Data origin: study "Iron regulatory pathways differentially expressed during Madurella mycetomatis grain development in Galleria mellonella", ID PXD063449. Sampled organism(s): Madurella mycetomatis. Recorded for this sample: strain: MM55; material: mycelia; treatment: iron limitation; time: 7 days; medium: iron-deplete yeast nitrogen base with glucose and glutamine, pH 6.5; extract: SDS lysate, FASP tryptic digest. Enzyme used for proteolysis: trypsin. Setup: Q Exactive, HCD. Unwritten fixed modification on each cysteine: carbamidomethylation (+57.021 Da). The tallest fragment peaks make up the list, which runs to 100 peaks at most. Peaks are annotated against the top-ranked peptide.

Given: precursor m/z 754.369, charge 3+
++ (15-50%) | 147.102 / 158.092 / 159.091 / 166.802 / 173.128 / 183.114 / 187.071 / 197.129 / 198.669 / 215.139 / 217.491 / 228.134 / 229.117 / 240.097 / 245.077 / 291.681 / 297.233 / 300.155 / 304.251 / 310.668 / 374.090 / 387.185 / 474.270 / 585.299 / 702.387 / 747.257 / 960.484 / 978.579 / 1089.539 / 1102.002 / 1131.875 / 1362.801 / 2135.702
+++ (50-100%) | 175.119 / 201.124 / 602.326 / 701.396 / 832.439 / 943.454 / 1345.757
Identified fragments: 175.119 -> y(1), 474.270 -> y(4), 602.326 -> y(5), 701.396 -> y(6), 832.439 -> y(7), 960.484 -> y(8), 1089.539 -> y(9), 201.124 -> b(2), 387.185 -> b(4), 158.092 -> y(1)-NH3, 585.299 -> y(5)-NH3, 183.114 -> b(2)-H2O, 173.128 -> a(2), 187.071 -> GE internal, 197.129 -> LT-H2O internal, 215.139 -> LT internal, 228.134 -> VQ internal, 229.117 -> EV internal, 245.077 -> DE internal, 300.155 -> LGE internal
Sequence: SLGEILTDDEVEQMVQLADR - 90%
Calculated mass: 2260.0893 Da
Matched intensity: 58%
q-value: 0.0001
Source protein: Calmodulin (MMYC01_209997, A0A175VRC8)
Residues: 108-127
Taxon: Madurella mycetomatis
Observed mass: 2260.085 Da
Order taken from the database: S1-L2, G3-E4, I5-V11, L17-D19